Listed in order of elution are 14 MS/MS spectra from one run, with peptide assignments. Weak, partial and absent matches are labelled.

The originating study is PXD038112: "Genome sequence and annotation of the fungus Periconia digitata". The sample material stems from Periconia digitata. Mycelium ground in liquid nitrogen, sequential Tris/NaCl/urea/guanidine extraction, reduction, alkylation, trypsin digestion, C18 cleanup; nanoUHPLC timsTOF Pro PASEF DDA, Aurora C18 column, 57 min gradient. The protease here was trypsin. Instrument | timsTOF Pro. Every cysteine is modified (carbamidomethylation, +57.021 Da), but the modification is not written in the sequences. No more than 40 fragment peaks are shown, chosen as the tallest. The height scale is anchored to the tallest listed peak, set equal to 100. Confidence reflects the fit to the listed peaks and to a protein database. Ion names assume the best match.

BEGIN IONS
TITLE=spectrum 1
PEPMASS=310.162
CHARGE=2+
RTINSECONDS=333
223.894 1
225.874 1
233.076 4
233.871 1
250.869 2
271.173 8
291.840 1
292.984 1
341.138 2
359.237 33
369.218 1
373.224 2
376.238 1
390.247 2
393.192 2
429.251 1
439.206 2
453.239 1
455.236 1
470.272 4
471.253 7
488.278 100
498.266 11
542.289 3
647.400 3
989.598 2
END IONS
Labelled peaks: no ion series assigned
What it could be: unknown

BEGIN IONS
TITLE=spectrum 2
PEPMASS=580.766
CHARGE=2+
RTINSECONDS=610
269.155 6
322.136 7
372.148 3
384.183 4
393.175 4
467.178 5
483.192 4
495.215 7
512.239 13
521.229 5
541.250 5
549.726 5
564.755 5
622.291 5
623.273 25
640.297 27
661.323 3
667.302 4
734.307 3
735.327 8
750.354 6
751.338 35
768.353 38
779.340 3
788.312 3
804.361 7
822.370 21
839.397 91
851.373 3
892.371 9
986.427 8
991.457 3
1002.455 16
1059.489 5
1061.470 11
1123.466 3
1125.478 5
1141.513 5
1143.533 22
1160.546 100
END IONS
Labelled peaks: [(269.16, "y2"), (322.14, "b3"), (372.15, "QQD internal"), (384.18, "y3"), (393.18, "b4"), (495.22, "y4-NH3"), (512.24, "y4"), (521.23, "b5"), (622.29, "y5-H2O"), (623.27, "y5-NH3"), (640.30, "y5"), (750.35, "y6-H2O"), (751.34, "y6-NH3"), (768.35, "y6"), (822.37, "y7-NH3"), (839.40, "y7"), (892.37, "b8"), (1002.46, "y8")]
What it could be:
  TGYAQQQDLH (confidence 99%)
Calculated monoisotopic mass: 1159.5258 Da | Cleavages seen: 7 of 9 | Protein: ABC transporter domain-containing protein (PDIGIT_LOCUS3732, A0A9W4U8C4) | Taxon: Periconia digitata | Peptide ends: one end was not made by the enzyme

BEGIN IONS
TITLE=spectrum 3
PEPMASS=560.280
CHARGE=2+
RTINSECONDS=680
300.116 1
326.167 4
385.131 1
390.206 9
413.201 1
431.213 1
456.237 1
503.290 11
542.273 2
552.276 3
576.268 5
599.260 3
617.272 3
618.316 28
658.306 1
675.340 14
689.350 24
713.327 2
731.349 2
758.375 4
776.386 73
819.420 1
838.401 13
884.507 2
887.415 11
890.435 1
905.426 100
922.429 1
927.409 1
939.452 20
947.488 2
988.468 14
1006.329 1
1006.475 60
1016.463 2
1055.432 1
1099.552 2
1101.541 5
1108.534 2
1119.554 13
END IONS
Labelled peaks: [(326.17, "b3-H2O"), (390.21, "y3"), (413.20, "b4-H2O"), (431.21, "b4"), (503.29, "y4"), (599.26, "b6-H2O"), (617.27, "b6"), (618.32, "y5"), (689.35, "y6"), (758.38, "y7-H2O"), (776.39, "y7"), (887.42, "y8-H2O"), (905.43, "y8"), (988.47, "y9-H2O"), (1006.48, "y9"), (1119.55, "p")]
What it could be:
  ITESADISQR (confidence 99%)
Calculated monoisotopic mass: 1118.5568 Da | Cleavages seen: 7 of 9 | Protein: NAD(P)-binding protein (PDIGIT_LOCUS2719, A0A9W4XR56) | Taxon: Periconia digitata | Peptide ends: one end was not made by the enzyme

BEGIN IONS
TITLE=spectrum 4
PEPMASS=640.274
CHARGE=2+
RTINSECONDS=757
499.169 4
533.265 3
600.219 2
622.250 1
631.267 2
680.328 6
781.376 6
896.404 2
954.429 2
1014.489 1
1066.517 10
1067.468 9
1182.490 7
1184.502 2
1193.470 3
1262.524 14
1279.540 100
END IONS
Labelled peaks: [(499.17, "b5"), (533.27, "y5"), (600.22, "b6"), (631.27, "p-H2O++"), (680.33, "y6"), (781.38, "y7"), (896.40, "y8"), (1067.47, "y10"), (1182.49, "y11"), (1279.54, "p")]
What it could be:
  PDNGDTFSAAER (confidence 99%)
Calculated monoisotopic mass: 1278.5477 Da | Cleavages seen: 6 of 11 | Protein: Tail specific protease domain-containing protein (PDIGIT_LOCUS6652, A0A9W4XIW2) | Taxon: Periconia digitata

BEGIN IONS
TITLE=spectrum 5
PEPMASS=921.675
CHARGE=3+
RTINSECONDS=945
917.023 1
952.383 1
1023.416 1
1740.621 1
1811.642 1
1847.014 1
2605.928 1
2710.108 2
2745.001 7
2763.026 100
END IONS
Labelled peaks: [(952.38, "y9"), (1023.42, "y10"), (1740.62, "b16"), (1811.64, "b17"), (2763.03, "p")]
What it could be:
  ASQNTCPEICGGQGNIASGGNNCDTK with an iron(III) ion in place of three protons (+52.911 Da); the site is not settled (confidence 40%)
  other (confidence 60%)

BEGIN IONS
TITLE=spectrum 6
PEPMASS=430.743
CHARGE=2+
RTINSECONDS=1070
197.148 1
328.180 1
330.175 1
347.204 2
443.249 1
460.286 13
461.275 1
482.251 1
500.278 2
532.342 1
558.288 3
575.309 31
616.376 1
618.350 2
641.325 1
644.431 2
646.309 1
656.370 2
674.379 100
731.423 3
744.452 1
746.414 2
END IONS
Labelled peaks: [(330.18, "y3-NH3"), (347.20, "y3"), (460.29, "y4"), (558.29, "y5-NH3"), (575.31, "y5"), (656.37, "y6-H2O"), (674.38, "y6")]
What it could be:
  SVVDLTAR (confidence 99%)
Calculated monoisotopic mass: 859.4763 Da | Cleavages seen: 4 of 7 | Protein: Glyceraldehyde-3-phosphate dehydrogenase (PDIGIT_LOCUS4176, A0A9W4U990) | Taxon: Periconia digitata | Peptide ends: one end was not made by the enzyme

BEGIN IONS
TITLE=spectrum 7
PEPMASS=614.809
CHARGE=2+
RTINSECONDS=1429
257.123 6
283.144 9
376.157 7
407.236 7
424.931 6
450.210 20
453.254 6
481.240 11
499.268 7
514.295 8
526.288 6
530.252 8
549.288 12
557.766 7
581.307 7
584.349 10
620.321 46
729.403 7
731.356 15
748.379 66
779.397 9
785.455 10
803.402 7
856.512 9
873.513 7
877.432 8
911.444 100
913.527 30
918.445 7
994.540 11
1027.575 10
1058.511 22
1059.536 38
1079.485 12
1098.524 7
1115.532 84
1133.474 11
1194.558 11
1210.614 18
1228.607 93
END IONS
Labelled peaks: [(481.24, "b4"), (549.29, "y5"), (620.32, "y6"), (731.36, "y7-NH3"), (748.38, "y7"), (779.40, "b7"), (911.44, "y8"), (1058.51, "y9"), (1115.53, "y10"), (1228.61, "p")]
What it could be:
  IGFYQAVSTDK (confidence 99%)
Calculated monoisotopic mass: 1227.6136 Da | Cleavages seen: 7 of 10 | Protein: Peptidase M3A/M3B catalytic domain-containing protein (PDIGIT_LOCUS10210, A0A9W4XX57) | Taxon: Periconia digitata | Peptide ends: one end was not made by the enzyme

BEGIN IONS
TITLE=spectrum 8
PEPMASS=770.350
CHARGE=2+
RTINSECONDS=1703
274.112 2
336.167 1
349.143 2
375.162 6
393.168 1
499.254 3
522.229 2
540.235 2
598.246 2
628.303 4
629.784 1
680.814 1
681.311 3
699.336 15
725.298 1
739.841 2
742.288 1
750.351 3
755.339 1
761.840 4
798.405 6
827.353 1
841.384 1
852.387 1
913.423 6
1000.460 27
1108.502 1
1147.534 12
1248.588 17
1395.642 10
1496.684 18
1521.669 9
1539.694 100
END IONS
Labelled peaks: [(274.11, "b2-H2O"), (375.16, "b3-H2O"), (393.17, "b3"), (499.25, "y4"), (522.23, "b4-H2O"), (540.24, "b4"), (628.30, "y5"), (699.34, "y6"), (742.29, "b6"), (761.84, "p-NH3++"), (798.41, "y7"), (841.38, "b7"), (913.42, "y8"), (1000.46, "y9"), (1147.53, "y10"), (1248.59, "y11"), (1395.64, "y12"), (1539.69, "p")]
What it could be:
  (+43.01)-TFTFSDVAEHNTK (confidence 85%)
  other (confidence 15%)
Calculated monoisotopic mass: 1538.7001 Da | Cleavages seen: 9 of 12 | Protein: Cytochrome b5 heme-binding domain-containing protein (PDIGIT_LOCUS4749, A0A9W4XT00) | Taxon: Periconia digitata

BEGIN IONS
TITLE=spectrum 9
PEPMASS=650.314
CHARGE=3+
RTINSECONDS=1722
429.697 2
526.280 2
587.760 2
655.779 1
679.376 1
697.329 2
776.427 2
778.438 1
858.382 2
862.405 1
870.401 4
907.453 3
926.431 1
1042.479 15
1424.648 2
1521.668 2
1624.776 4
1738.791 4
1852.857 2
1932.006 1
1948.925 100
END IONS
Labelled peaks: [(429.70, "y7++"), (526.28, "b5"), (655.78, "y11++"), (776.43, "b7"), (858.38, "y7"), (907.45, "b8"), (926.43, "y16++"), (1042.48, "y9"), (1738.79, "y15"), (1948.93, "p")]
What it could be:
  PLDTVLHMPSPAEEEQR (confidence 90%)
Calculated monoisotopic mass: 1947.9360 Da | Cleavages seen: 7 of 16 | Protein: Uncharacterized protein (PDIGIT_LOCUS6800, A0A9W4UCM3) | Taxon: Periconia digitata

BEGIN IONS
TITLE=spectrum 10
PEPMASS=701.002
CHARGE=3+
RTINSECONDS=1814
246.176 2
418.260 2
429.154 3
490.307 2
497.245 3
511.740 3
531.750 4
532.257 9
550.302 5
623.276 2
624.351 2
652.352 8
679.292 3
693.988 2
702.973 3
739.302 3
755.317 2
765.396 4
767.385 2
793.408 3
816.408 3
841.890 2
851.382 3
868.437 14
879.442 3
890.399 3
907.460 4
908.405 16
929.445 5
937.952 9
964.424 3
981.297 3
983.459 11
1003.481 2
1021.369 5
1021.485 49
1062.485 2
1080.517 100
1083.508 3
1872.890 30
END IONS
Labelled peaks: [(246.18, "y2"), (418.26, "y4"), (531.75, "y10-H2O++"), (532.26, "y10-NH3++"), (652.35, "y6"), (767.39, "y7"), (851.38, "b7"), (868.44, "y8"), (879.44, "y16++"), (890.40, "b8-H2O"), (908.41, "b8"), (983.46, "y9"), (1003.48, "b9-H2O"), (1021.49, "b9"), (1062.49, "y10-H2O"), (1080.52, "y10"), (1872.89, "y17")]
What it could be:
  DIDQEHLGIPDTDYAATVK (confidence 99%)
Calculated monoisotopic mass: 2100.0011 Da | Cleavages seen: 11 of 18 | Protein: DNA sliding clamp PCNA (PDIGIT_LOCUS5165, A0A9W4U9K1) | Taxon: Periconia digitata | Peptide ends: one end was not made by the enzyme

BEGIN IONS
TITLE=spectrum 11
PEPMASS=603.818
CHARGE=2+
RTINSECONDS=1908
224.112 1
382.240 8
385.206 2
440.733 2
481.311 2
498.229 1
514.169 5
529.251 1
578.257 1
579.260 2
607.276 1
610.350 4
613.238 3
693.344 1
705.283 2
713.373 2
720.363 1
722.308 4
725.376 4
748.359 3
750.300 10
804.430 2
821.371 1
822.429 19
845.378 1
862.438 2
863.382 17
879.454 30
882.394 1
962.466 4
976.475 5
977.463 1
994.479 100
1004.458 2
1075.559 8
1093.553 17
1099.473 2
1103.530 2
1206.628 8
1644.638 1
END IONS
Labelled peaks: [(382.24, "y3"), (385.21, "b4"), (481.31, "y4"), (578.26, "PDEVH internal"), (610.35, "y5"), (725.38, "y6"), (804.43, "y7-H2O"), (822.43, "y7"), (879.45, "y8"), (962.47, "b9"), (976.48, "y9-H2O"), (994.48, "y9"), (1075.56, "b10"), (1093.55, "y10"), (1206.63, "p")]
What it could be:
  IVDGPDEVHLL (confidence 99%)
Calculated monoisotopic mass: 1205.6292 Da | Cleavages seen: 10 of 10 | Protein: Acyl-CoA dehydrogenase NM domain-like protein (PDIGIT_LOCUS6283, A0A9W4XLT6) | Taxon: Periconia digitata | Peptide ends: one end was not made by the enzyme

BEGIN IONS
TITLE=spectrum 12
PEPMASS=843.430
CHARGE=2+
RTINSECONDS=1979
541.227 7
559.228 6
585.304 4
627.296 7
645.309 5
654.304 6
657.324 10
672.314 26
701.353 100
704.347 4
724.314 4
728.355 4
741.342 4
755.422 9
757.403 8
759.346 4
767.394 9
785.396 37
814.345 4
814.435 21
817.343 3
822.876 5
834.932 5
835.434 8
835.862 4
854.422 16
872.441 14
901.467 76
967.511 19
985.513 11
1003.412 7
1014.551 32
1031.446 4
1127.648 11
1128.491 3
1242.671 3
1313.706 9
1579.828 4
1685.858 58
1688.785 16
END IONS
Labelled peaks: [(541.23, "b6-H2O"), (559.23, "b6"), (654.30, "b7-H2O"), (672.31, "b7"), (701.35, "y6"), (757.40, "a8"), (767.39, "b8-H2O"), (785.40, "b8"), (814.44, "y7"), (834.93, "p-NH3++"), (835.43, "p-NH3++ 13C"), (854.42, "b9-H2O"), (872.44, "b9"), (901.47, "y8"), (967.51, "b10-H2O"), (985.51, "b10"), (1014.55, "y9"), (1127.65, "y10"), (1242.67, "y11"), (1313.71, "y12"), (1685.86, "p")]
What it could be:
  GLSDADLISIPETAQR (confidence 90%)
Calculated monoisotopic mass: 1684.8632 Da | Cleavages seen: 7 of 15 | Protein: aldehyde dehydrogenase (NAD(+)) (PDIGIT_LOCUS2036, A0A9W4U4B3) | Taxon: Periconia digitata | Peptide ends: one end was not made by the enzyme

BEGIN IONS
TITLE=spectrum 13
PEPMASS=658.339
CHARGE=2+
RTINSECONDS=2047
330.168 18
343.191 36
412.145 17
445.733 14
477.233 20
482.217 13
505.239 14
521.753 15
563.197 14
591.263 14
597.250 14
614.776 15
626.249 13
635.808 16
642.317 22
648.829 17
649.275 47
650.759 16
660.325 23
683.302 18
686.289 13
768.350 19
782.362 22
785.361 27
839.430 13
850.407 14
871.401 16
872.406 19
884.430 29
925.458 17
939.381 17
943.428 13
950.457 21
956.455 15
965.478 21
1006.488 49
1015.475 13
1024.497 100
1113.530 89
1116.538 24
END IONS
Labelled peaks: [(482.22, "b5-H2O"), (597.25, "b6-H2O"), (686.29, "b7"), (785.36, "b8"), (884.43, "b9"), (1024.50, "b11-H2O"), (1113.53, "b12")]
What it could be:
  EIAADDAVVSAAIA (confidence 60%)
  other (confidence 40%)

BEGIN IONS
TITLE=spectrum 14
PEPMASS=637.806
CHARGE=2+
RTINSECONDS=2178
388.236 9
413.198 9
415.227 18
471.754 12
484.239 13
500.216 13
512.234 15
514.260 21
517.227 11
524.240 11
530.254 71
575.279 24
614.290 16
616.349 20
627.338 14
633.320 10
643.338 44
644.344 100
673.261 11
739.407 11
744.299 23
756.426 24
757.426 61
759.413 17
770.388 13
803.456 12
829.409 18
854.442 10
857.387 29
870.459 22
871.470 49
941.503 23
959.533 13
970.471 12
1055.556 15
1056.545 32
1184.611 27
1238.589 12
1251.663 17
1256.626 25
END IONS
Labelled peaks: [(673.26, "b6"), (744.30, "b7"), (829.41, "y8-NH3"), (857.39, "b8"), (970.47, "b9")]
What it could be:
  DLAEEDALLTGQ (confidence 65%)
  other (confidence 35%)